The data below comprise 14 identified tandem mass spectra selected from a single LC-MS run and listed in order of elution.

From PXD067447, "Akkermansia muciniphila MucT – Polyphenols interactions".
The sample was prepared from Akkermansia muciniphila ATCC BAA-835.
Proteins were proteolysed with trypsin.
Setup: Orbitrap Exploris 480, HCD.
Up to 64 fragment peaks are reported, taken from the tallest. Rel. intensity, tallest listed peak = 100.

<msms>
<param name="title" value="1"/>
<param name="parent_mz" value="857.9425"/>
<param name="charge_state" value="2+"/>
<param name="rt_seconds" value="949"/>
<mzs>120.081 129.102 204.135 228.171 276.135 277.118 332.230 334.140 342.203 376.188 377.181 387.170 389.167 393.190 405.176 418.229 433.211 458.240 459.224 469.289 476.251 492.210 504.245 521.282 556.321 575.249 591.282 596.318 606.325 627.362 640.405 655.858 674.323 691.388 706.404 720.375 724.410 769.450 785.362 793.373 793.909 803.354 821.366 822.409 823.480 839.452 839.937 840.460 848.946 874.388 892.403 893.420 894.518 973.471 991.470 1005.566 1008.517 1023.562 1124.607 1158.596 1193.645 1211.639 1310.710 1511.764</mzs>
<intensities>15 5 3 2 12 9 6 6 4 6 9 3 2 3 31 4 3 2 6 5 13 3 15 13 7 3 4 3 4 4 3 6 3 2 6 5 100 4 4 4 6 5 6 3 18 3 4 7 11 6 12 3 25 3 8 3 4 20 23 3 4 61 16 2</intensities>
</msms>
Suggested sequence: AGFEVSTEAVPASHKGK
Estimated confidence: 99%
Mass error: +1.1 ppm; Explained intensity: 88%; Protein match: MnmC-like methyltransferase domain-containing protein (Amuc_0693, B2UPZ5); Neutral mass: 1713.870 Da; Stretches of unproven order: A1-G2, G16-K17
Ions assigned:
imm F	120.081
y1-H2O	129.102
y2	204.135
b3	276.135
internal FE	277.118
y3	332.230
internal GFE	334.140
internal FEV	376.188
a4	377.181
b4-H2O	387.170
internal STEA	389.167
internal PASH	393.190
b4	405.176
internal GFEV	433.211
y4	469.289
a5	476.251
b5	504.245
internal PASHK	521.282
y5	556.321
b6	591.282
y12(2+)	606.325
y6	627.362
y13(2+)	655.858
b7-H2O	674.323
y7-H2O	706.404
y14(2+)	720.375
y7	724.410
a8	793.373
y15(2+)	793.909
b8-H2O	803.354
b8	821.366
y8	823.480
precursor-H2O(2+)	848.946
b9-H2O	874.388
b9	892.403
y9	894.518
b10-H2O	973.471
b10	991.470
y10	1023.562
y11	1124.607
y12-H2O	1193.645
y12	1211.639
y13	1310.710
b15	1511.764

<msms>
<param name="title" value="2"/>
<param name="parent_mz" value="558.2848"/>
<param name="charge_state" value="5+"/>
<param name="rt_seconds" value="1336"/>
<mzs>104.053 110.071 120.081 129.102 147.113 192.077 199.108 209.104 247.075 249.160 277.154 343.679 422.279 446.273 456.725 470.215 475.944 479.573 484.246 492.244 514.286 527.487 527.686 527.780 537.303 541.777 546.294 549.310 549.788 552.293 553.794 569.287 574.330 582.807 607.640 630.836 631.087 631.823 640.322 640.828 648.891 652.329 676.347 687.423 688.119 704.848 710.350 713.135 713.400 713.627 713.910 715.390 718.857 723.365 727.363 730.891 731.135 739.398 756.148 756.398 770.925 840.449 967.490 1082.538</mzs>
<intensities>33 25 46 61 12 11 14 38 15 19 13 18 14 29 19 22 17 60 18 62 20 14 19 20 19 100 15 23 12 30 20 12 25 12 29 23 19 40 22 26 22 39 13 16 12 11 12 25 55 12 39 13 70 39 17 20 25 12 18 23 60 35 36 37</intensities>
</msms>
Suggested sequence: STKDIETHAVPTAPEKDPFADDFKK
Estimated confidence: 99%
Mass error: +4.1 ppm; Explained intensity: 49%; Protein match: Uncharacterized protein (Amuc_1385, B2UKT6); Neutral mass: 2786.388 Da; Stretches of unproven order: S1-H8, P11-T12, P14-D17, P18-F19, F23-K24
Ions assigned:
imm H	110.071
imm F	120.081
y1-H2O	129.102
y1	147.113
internal PT	199.108
internal HA	209.104
y3	422.279
b8(2+)	456.725
y12(3+)	479.573
y8(2+)	484.246
b9(2+)	492.244
y4	537.303
b10(2+)	541.777
b17(3+)	607.640
b12-H2O(2+)	631.823
b12(2+)	640.828
y5	652.329
b13(2+)	676.347
y12-NH3(2+)	710.350
y12(2+)	718.857
y6	723.365
y8	967.490
b10	1082.538

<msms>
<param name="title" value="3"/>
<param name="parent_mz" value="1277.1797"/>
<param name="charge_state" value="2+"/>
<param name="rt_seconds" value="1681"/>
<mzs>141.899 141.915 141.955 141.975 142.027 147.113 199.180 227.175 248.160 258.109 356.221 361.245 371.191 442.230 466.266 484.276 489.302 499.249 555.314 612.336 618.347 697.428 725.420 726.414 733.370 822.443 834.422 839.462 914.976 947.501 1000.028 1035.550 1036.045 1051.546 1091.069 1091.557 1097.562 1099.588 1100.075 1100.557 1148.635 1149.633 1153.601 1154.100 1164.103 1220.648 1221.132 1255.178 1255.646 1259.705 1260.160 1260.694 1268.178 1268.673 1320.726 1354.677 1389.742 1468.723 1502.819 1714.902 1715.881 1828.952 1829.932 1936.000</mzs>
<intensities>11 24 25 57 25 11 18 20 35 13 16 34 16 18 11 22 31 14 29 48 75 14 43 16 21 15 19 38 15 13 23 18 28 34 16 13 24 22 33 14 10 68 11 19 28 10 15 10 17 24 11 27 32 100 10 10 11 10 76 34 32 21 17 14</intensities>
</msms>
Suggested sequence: ILEQAGINPDIRTGQLTDEQLTK
Estimated confidence: 99%
Mass error: +0.1 ppm; Explained intensity: 68%; Protein match: Small ribosomal subunit protein uS13 (rpsM, B2UNG5); Neutral mass: 2552.345 Da; Stretches of unproven order: P9-D10, T13-Q15
Ions assigned:
y1	147.113
a2	199.180
b2	227.175
y2	248.160
internal EQ	258.109
b3	356.221
y3	361.245
internal LEQ	371.191
internal LEQA	442.230
b4-H2O	466.266
b4	484.276
y4	489.302
b5	555.314
b6	612.336
y5	618.347
a7	697.428
b7	725.420
y6	733.370
b8-NH3	822.443
y7	834.422
b8	839.462
y16(2+)	914.976
y8	947.501
y18(2+)	1000.028
y19(2+)	1035.550
y19(2+)+i	1036.045
b10	1051.546
y20-NH3(2+)	1091.069
y20(2+)	1099.588
b21(2+)	1153.601
b21(2+)+i	1154.100
y21(2+)	1164.103
y22(2+)	1220.648
precursor-H2O(2+)	1268.178
precursor-NH3(2+)	1268.673
b12	1320.726
y12	1389.742
y13	1502.819
y15	1714.902
y16	1828.952
b18	1936.000

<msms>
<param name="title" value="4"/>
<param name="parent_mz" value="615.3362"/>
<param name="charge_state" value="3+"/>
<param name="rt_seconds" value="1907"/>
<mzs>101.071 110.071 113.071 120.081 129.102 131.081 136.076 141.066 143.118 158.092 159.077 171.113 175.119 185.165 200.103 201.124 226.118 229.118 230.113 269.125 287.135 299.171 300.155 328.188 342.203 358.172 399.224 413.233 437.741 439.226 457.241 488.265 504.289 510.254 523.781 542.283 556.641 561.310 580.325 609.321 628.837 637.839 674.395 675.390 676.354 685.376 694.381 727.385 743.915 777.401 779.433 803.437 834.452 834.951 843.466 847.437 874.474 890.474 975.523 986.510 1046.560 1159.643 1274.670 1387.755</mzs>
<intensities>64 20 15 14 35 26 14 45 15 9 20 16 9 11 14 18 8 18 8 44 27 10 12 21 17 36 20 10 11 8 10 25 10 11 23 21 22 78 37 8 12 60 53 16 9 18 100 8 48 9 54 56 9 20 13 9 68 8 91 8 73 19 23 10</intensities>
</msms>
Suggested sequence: GTQAVLDLATAEIGNSRK
Estimated confidence: 99%
Mass error: +3.7 ppm; Explained intensity: 85%; Protein match: Polysaccharide deacetylase (Amuc_1616, B2ULZ2); Neutral mass: 1842.987 Da; Stretches of unproven order: G1-T2, N15-K18
Ions assigned:
imm Q	101.071
y1-H2O	129.102
a2	131.081
b2-H2O	141.066
internal AV-CO	143.118
b2	159.077
internal AV	171.113
internal QA	200.103
internal LD-CO	201.124
internal LD	229.118
internal TQ	230.113
b3-H2O	269.125
b3	287.135
internal QAV	299.171
internal DLA	300.155
internal VLD	328.188
internal LDL	342.203
b4	358.172
internal AVLD	399.224
y8(2+)	437.741
b5-H2O	439.226
b5	457.241
y9(2+)	488.265
y4	504.289
y10(2+)	523.781
y5	561.310
y11(2+)	580.325
y12-H2O(2+)	628.837
y12(2+)	637.839
y6	674.395
y13-H2O(2+)	685.376
y13(2+)	694.381
y14(2+)	743.915
y15(2+)	779.433
y7	803.437
y16-H2O(2+)	834.452
y16-NH3(2+)	834.951
y16(2+)	843.466
y8	874.474
y9	975.523
y10	1046.560
y11	1159.643
y12	1274.670
y13	1387.755

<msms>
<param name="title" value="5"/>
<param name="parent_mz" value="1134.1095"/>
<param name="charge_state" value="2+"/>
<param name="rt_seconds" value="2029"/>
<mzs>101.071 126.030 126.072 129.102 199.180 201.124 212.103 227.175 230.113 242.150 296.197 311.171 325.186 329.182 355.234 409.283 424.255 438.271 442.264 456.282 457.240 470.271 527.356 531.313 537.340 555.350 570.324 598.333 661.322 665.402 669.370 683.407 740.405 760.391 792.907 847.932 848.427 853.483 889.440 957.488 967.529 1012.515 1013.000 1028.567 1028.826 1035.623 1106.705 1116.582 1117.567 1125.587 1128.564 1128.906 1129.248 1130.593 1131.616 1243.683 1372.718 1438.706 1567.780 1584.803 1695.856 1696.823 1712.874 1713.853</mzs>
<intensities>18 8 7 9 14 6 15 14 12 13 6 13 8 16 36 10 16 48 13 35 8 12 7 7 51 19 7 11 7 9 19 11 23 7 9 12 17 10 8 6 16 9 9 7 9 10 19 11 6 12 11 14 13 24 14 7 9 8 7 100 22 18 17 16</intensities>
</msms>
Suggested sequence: IIQTVQPDEIYNLAAQSHVK
Estimated confidence: 99%
Mass error: +3.8 ppm; Explained intensity: 74%; Protein match: GDP-mannose 4,6-dehydratase (gmd, B2URI9); Neutral mass: 2266.204 Da; Stretches of unproven order: P7-D8, S17-K20
Ions assigned:
imm Q	101.071
y1-H2O	129.102
a2	199.180
internal TV	201.124
internal QT-H2O	212.103
b2	227.175
internal QT	230.113
internal IQ	242.150
internal QTV-H2O	311.171
internal VQP	325.186
internal QTV	329.182
b3	355.234
b4-H2O	438.271
internal IQTV	442.264
b4	456.282
internal QTVQ	457.240
y4	470.271
a5	527.356
b5-H2O	537.340
b5	555.350
y5	598.333
b6-H2O	665.402
y6	669.370
b6	683.407
y7	740.405
y14(2+)	792.907
y15-H2O(2+)	847.932
y15-NH3(2+)	848.427
y8	853.483
y9	967.529
y18-NH3(2+)	1012.515
precursor-NH3(2+)	1125.587
y10	1130.593
y11	1243.683
y12	1372.718
y14-NH3	1567.780
y14	1584.803
y15-NH3	1695.856
y15	1712.874

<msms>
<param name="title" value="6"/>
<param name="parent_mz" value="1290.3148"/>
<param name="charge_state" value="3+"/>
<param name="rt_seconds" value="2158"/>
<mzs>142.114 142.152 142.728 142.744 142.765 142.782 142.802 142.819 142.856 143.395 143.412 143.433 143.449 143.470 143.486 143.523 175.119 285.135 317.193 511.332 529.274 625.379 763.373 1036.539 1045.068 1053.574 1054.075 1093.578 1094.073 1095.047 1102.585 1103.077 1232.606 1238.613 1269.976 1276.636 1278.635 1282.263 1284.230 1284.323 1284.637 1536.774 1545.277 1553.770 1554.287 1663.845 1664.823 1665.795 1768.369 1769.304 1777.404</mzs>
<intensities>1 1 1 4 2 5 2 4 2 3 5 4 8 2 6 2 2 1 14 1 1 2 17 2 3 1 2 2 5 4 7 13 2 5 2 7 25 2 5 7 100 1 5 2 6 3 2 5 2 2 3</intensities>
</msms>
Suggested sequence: ALAVRNPYQAMAVYDRLRDGYPGSAALADAYPDAAR
Estimated confidence: 90%
Mass error: +2.9 ppm; Explained intensity: 62%; Protein match: Uncharacterized protein (Amuc_1473, B2UL22); Neutral mass: 3867.923 Da; Stretches of unproven order: A1-R5, P7-D15, R16-R18, G20-D29, A30-Y31, P32-D33
Ions assigned:
y1	175.119
y3	317.193
b5	511.332
y5	529.274
b6	625.379
y7	763.373
b18-NH3(2+)	1036.539
b18(2+)	1045.068
b19-H2O(2+)	1093.578
b19-NH3(2+)	1094.073
y21-NH3(2+)	1095.047
b19(2+)	1102.585
b19(2+)+i	1103.077
precursor-H2O(3+)	1284.323
precursor-NH3(3+)	1284.637
b29-NH3(2+)	1545.277
b29(2+)	1553.770
b15	1663.845
y17	1665.795
b33-NH3(2+)	1768.369

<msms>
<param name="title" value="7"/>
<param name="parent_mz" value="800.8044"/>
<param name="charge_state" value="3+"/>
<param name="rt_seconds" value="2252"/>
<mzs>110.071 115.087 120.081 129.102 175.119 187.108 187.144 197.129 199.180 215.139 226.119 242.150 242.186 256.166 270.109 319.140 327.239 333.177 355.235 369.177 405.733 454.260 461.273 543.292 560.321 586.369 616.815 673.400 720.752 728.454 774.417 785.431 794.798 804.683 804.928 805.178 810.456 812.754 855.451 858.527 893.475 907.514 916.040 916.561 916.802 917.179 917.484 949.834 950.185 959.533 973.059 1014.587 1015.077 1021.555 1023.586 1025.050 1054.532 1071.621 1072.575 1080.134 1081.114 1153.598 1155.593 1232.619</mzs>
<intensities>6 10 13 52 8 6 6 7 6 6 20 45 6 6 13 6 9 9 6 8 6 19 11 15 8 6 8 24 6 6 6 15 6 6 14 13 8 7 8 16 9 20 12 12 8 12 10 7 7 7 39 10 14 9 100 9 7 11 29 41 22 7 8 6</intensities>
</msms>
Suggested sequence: AGLLTNDFLLLRELELKKGEK
Estimated confidence: 90%
Mass error: +5.2 ppm; Explained intensity: 49%; Protein match: Peptidase M16 domain protein (Amuc_0576, B2UPD6); Neutral mass: 2399.391 Da; Stretches of unproven order: A1-L3, F8-L9, L10-K17, G19-K21
Ions assigned:
imm F	120.081
y1-H2O	129.102
internal LT-CO	187.144
internal LT-H2O	197.129
internal LT	215.139
b3	242.150
internal LK	242.186
a4	327.239
y3	333.177
b4	355.235
y4	461.273
y12(2+)	728.454
precursor-H2O(3+)	794.798
y14(2+)	858.527
y15(2+)	916.040
y16(2+)	973.059
y17-H2O(2+)	1014.587
y17-NH3(2+)	1015.077
y17(2+)	1023.586
y18-NH3(2+)	1071.621
y18(2+)	1080.134

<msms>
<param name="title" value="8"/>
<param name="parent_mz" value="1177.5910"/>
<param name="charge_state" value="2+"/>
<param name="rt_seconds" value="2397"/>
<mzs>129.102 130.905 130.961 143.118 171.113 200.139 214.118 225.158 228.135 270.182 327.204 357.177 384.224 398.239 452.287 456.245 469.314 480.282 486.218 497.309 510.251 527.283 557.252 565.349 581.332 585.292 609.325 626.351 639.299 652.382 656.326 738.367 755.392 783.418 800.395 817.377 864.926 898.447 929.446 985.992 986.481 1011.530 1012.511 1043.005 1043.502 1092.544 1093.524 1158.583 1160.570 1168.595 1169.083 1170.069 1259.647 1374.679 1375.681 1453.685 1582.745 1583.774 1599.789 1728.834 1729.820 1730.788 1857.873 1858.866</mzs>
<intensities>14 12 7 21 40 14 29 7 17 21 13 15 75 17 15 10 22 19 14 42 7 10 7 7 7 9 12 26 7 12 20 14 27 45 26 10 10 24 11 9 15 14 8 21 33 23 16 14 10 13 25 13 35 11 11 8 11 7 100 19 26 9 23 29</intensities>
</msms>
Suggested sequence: AVVNIEEPQDTFLDMSRYVK
Estimated confidence: 99%
Mass error: +2.1 ppm; Explained intensity: 80%; Protein match: Beta-galactosidase (Amuc_0771, B2UQ71); Neutral mass: 2353.167 Da; Stretches of unproven order: A1-V2, P8-Q9, R17-K20
Ions assigned:
y1-H2O	129.102
a2	143.118
b2	171.113
internal NI-CO	200.139
internal VN	214.118
internal NI	228.135
b3	270.182
internal VNI	327.204
internal NIE	357.177
b4	384.224
internal VNIE	456.245
a5	469.314
b5-NH3	480.282
internal NIEE	486.218
b5	497.309
y4	565.349
b6-NH3	609.325
b6	626.351
y5	652.382
b7-NH3	738.367
b7	755.392
y6	783.418
y13(2+)	800.395
y14(2+)	864.926
y7	898.447
y15(2+)	929.446
y16(2+)	985.992
y8	1011.530
y17(2+)	1043.005
y17(2+)+i	1043.502
y18(2+)	1092.544
y9	1158.583
precursor-H2O(2+)	1168.595
precursor-NH3(2+)	1169.083
y10	1259.647
y11	1374.679
y11+i	1375.681
y13-NH3	1582.745
y13	1599.789
y14	1728.834
y15	1857.873
y15+i	1858.866

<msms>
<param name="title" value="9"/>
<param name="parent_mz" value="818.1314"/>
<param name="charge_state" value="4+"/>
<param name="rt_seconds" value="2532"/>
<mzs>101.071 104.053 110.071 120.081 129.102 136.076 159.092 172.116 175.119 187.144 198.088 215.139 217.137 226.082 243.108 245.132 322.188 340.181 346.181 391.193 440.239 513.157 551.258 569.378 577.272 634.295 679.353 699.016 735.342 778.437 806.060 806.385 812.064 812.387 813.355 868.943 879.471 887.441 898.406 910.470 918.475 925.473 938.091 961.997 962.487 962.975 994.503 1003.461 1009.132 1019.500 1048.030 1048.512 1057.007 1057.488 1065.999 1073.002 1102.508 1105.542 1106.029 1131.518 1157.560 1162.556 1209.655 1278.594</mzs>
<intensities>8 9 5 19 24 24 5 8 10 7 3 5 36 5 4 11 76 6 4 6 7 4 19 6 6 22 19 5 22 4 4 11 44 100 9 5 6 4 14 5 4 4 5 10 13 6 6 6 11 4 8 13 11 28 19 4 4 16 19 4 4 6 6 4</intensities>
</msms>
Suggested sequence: MITLNTAQEMRKYLEDDDGFYTGWTDR
Estimated confidence: 90%
Mass error: +4.9 ppm; Explained intensity: 26%; Protein match: N-acylglucosamine 2-epimerase (Amuc_1947, B2UNP4); Neutral mass: 3268.496 Da; Stretches of unproven order: M1-I2, L4-F20, T25-D26
Ions assigned:
imm Q	101.071
imm M	104.053
imm F	120.081
imm Y	136.076
imm W	159.092
y1	175.119
a2	217.137
b2	245.132
b3	346.181
y3	391.193
y4	577.272
y5	634.295
y6	735.342
y7	898.406
y25(3+)	1009.132

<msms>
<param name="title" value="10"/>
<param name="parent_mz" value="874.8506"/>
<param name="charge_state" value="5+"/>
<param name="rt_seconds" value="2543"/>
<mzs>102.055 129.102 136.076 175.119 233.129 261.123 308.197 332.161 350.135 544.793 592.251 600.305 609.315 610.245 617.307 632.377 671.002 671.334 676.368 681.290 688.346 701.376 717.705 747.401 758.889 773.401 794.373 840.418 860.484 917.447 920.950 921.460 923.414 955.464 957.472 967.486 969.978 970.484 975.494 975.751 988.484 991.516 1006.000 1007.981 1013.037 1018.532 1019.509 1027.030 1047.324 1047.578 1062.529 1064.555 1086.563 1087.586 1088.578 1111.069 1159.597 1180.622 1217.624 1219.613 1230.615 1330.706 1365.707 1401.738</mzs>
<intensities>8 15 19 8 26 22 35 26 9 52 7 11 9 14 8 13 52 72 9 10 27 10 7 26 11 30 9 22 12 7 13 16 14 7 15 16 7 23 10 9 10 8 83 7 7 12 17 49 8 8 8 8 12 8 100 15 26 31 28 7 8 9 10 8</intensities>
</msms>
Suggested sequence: MTKQQAPSTIGYADGKYVLPPLPYAYDALEPMLDEKTVR
Estimated confidence: 99%
Mass error: +3.5 ppm; Explained intensity: 79%; Protein match: Superoxide dismutase (Amuc_1592, B2ULM5); Neutral mass: 4369.217 Da; Stretches of unproven order: M1-Q5, P7-I10, G11-Y17, P21-L22, Y24-A25, P31-M32, E35-V38
Ions assigned:
imm E	102.055
imm Y	136.076
y1	175.119
internal PY-CO	233.129
internal PY	261.123
internal LPP	308.197
internal PYA	332.161
internal YAD	350.135
y9(2+)	544.793
y10-H2O(2+)	600.305
y10(2+)	609.315
b5	617.307
y5	632.377
y17(3+)	671.002
y17(3+)+i	671.334
internal PYAYDA	681.290
b6	688.346
y12(2+)	701.376
y6	747.401
y13(2+)	758.889
y20(3+)	773.401
y14(2+)	840.418
y7	860.484
b17(2+)	920.950
b17(2+)+i	921.460
b9-H2O	955.464
y16(2+)	957.472
b18(2+)	970.484
y17(2+)	1006.000
b19(2+)	1027.030
b10	1086.563
y9	1088.578
y19(2+)	1111.069
y20(2+)	1159.597
b22(2+)	1180.622
y10	1217.624
y11	1330.706
y12	1401.738

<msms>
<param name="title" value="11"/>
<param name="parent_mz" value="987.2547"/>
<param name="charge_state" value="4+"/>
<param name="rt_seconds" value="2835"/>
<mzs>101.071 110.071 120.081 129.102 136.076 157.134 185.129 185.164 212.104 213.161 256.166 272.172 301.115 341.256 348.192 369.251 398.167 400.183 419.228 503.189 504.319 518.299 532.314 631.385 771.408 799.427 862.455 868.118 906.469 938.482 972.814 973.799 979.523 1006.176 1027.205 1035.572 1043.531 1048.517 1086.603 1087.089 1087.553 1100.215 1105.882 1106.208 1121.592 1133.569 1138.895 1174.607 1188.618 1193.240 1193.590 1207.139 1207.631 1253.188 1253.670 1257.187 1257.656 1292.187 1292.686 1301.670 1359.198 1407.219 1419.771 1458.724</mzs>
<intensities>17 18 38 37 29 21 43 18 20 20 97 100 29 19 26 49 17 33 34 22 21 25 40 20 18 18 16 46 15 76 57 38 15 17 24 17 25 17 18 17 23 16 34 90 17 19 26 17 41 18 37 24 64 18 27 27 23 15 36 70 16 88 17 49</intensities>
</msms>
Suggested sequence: ALALYVGDQVCPNPEGFSQLKEEVSAFNRNFRLPH
Estimated confidence: 90%
Mass error: +6.7 ppm; Explained intensity: 57%; Protein match: Serine hydroxymethyltransferase (glyA, B2UM06); Neutral mass: 3944.990 Da; Stretches of unproven order: A1-L2, G7-D8, Q9-V10, P12-N13, P14-E15, G16-H35
Ions assigned:
imm Q	101.071
imm H	110.071
imm F	120.081
imm Y	136.076
a2	157.134
b2	185.129
internal PN	212.104
b3	256.166
internal GDQ	301.115
a4	341.256
internal ALY	348.192
b4	369.251
internal NPEG	398.167
internal VGDQ	400.183
a5	504.319
b5	532.314
b6	631.385
y22(3+)	868.118
y24(3+)	938.482
y25(3+)	972.814
y27(3+)	1048.517
y29(3+)	1105.882
y29(3+)+i	1106.208
b11	1133.569
y30(3+)	1138.895
y20(2+)	1188.618
y31(3+)	1193.240
y22(2+)	1301.670
y24(2+)	1407.219
y25(2+)	1458.724

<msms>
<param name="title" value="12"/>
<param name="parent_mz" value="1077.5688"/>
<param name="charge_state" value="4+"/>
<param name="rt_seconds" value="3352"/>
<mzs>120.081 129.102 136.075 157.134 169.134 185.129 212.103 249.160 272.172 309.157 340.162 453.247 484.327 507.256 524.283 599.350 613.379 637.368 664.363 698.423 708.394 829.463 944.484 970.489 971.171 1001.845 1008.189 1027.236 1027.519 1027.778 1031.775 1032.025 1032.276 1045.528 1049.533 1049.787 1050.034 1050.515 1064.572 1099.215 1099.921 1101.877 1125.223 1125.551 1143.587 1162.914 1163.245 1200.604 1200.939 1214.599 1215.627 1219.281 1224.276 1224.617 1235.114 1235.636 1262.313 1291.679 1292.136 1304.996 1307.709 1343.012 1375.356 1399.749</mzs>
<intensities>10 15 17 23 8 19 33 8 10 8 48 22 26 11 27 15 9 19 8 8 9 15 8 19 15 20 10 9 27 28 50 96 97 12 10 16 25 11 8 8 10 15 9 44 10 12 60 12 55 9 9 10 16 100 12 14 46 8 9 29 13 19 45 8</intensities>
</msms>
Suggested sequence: IAPNQLAIIASGRMTNEELYMVRHLAAQIGTDMVDIVPR
Estimated confidence: 90%
Mass error: +1.7 ppm; Explained intensity: 27%; Protein match: Ferredoxin (Amuc_1611, B2ULY7); Neutral mass: 4306.246 Da; Stretches of unproven order: I1-A2, P3-Q5, A10-M21, V22-Q28, I29-G30, I36-V37, P38-R39
Ions assigned:
imm Y	136.075
a2	157.134
b2	185.129
y2	272.172
internal PNQ	340.162
internal PNQL	453.247
y4	484.327
b5-NH3	507.256
b5	524.283
y5	599.350
b6	637.368
y18(3+)	664.363
y6	698.423
b7	708.394
y7	829.463
y8	944.484
y9-H2O	1027.519
y9	1045.528
y30(3+)	1125.223
y31(3+)	1162.914
y32(3+)	1200.604
y11	1215.627
y33(3+)	1224.276

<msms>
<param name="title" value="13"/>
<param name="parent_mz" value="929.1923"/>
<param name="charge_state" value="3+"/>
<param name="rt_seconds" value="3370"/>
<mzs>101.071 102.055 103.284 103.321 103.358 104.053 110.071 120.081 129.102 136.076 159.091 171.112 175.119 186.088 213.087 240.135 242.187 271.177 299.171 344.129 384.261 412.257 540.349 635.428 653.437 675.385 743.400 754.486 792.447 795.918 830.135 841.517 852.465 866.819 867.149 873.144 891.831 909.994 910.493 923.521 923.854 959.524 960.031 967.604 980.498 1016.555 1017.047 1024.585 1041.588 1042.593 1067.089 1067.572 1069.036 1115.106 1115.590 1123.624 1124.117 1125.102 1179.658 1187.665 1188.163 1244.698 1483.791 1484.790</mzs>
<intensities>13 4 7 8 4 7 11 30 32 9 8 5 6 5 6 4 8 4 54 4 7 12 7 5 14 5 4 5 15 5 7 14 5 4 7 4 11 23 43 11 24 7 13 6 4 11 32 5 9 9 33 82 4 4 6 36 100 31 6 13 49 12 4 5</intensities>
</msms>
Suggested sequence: IGQLKLTNVPMLEVLRFICSNAGLR
Estimated confidence: 90%
Mass error: +1.6 ppm; Explained intensity: 43%; Protein match: Type II and III secretion system protein (Amuc_1098, B2UR39); Neutral mass: 2784.555 Da; Stretches of unproven order: I1-G2, P10-R16, F17-L24
Ions assigned:
imm Q	101.071
imm E	102.055
imm M	104.053
imm F	120.081
b2	171.112
y1	175.119
a3	271.177
b3	299.171
a4	384.261
b4	412.257
b5	540.349
b6-H2O	635.428
b6	653.437
b7	754.486
y15-H2O(2+)	852.465
y16(2+)	909.994
y16(2+)+i	910.493
precursor-NH3(3+)	923.521
precursor-NH3(3+)+i	923.854
y17(2+)	959.524
y17(2+)+i	960.031
b9	967.604
y9	980.498
y18(2+)	1016.555
y19(2+)	1067.089
y20-NH3(2+)	1115.106
y20(2+)	1123.624
y21(2+)	1187.665

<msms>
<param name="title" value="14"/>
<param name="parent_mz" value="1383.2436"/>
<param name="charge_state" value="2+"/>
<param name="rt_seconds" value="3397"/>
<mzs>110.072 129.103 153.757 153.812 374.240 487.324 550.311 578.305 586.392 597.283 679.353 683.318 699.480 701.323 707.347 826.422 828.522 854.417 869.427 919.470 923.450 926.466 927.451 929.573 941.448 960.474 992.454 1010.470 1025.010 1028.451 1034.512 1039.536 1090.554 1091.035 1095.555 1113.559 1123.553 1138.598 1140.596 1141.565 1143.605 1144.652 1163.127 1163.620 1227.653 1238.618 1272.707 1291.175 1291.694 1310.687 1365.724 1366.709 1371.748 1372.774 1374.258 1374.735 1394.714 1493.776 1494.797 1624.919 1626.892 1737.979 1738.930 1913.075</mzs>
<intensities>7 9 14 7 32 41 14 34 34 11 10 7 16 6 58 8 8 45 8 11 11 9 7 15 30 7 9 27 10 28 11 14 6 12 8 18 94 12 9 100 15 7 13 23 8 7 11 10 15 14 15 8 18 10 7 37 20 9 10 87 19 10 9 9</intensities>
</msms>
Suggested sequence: IAGAQHEFSSLPGVVEDVTEIVLNLK
Estimated confidence: 99%
Mass error: +2.9 ppm; Explained intensity: 69%; Protein match: DNA-directed RNA polymerase subunit alpha (rpoA, B2UL53); Neutral mass: 2764.473 Da; Stretches of unproven order: I1-A2, G3-Q5, S10-L11, G13-V14, E16-D17, N24-K26
Ions assigned:
imm H	110.072
y1-H2O	129.103
y3	374.240
y4	487.324
a6	550.311
b6	578.305
y5	586.392
a7	679.353
y6	699.480
b7	707.347
a8	826.422
y7	828.522
b8	854.417
b17(2+)	869.427
y8	929.573
b9	941.448
b19-H2O(2+)	960.474
b10-H2O	1010.470
b20-H2O(2+)	1025.010
b21(2+)	1090.554
b11-H2O	1123.553
b11	1141.565
y21(2+)	1163.127
y21(2+)+i	1163.620
b12	1238.618
y11	1272.707
y24(2+)	1291.175
a14	1366.709
precursor-NH3(2+)	1374.735
b14	1394.714
b15	1493.776
y15	1624.919